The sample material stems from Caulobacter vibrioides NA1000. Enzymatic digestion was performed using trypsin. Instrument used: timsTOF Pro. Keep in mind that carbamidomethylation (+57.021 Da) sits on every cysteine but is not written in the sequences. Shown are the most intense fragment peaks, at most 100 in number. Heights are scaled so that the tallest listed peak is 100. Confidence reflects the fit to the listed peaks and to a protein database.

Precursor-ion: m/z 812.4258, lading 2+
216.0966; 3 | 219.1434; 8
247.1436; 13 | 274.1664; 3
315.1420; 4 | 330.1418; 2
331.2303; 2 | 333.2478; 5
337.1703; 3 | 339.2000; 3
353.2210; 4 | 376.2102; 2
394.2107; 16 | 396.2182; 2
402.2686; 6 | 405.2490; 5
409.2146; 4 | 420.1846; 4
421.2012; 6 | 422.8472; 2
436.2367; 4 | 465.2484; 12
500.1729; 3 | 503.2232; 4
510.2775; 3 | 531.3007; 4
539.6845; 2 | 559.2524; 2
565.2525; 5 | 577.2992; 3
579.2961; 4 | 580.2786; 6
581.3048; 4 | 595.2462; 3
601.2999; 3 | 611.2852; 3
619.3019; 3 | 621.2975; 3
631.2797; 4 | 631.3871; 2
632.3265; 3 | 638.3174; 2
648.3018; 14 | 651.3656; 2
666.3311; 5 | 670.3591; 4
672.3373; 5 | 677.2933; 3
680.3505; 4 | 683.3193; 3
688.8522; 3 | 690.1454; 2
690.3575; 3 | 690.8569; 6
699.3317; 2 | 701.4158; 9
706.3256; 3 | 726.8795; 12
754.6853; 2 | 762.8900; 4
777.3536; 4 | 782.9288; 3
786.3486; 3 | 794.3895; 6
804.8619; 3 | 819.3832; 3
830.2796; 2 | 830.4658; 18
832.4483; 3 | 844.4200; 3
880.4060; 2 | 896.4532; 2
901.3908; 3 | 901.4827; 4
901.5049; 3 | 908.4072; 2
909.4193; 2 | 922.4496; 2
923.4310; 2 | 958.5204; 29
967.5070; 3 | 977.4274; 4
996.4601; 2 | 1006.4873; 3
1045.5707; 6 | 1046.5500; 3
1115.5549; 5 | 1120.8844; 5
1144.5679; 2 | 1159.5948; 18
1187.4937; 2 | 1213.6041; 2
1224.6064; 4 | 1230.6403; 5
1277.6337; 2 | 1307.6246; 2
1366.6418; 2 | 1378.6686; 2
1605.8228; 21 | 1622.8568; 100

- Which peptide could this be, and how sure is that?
  - VFFANSGAEAVEAAIK, probability 99%

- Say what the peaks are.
  216.0966 internal-SGA; 247.1436 b_2; 330.1418 internal-ANSG; 331.2303 y_3; 394.2107 b_3; 402.2686 y_4; 465.2484 b_4; 579.2961 b_5; 648.3018 b_6-H2O; 666.3311 b_6; 680.3505 y_14-H2O++; 701.4158 y_7; 706.3256 b_7-NH3; 762.8900 y_15++; 777.3536 b_8-NH3; 794.3895 b_8; 830.4658 y_8; 901.5049 y_9; 923.4310 b_9; 958.5204 y_10; 977.4274 b_10-NH3; 1045.5707 y_11; 1159.5948 y_12; 1213.6041 y_13-NH3; 1230.6403 y_13